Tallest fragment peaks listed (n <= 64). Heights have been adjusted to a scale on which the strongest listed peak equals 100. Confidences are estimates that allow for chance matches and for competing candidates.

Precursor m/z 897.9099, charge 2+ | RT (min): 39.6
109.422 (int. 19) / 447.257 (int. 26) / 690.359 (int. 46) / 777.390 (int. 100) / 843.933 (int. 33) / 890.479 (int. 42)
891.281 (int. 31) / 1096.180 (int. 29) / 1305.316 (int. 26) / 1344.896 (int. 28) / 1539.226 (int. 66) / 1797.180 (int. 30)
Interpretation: TDSDSTSGPGDSLKNTGR
Assignment confidence: 60%
Neutral mass: 1793.805 Da
Peak annotations: y8 (890.48)

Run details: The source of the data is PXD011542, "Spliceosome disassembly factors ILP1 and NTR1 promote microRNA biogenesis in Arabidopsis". Organism(s): Arabidopsis thaliana. GFP-Trap immunoprecipitation from flower extracts (4 h, 4 °C), short SDS-PAGE, in-gel reduction, alkylation and trypsin digestion; LC-MS/MS on LTQ Orbitrap Elite. Conditions of this sample: material: flowers; genotype: ILP1-GFP transgenic; treatment: pull-down with ILP1-GFP bait; extract: GFP-Trap immunoprecipitate. Protease used: trypsin. Setup: LTQ Orbitrap Elite, HCD.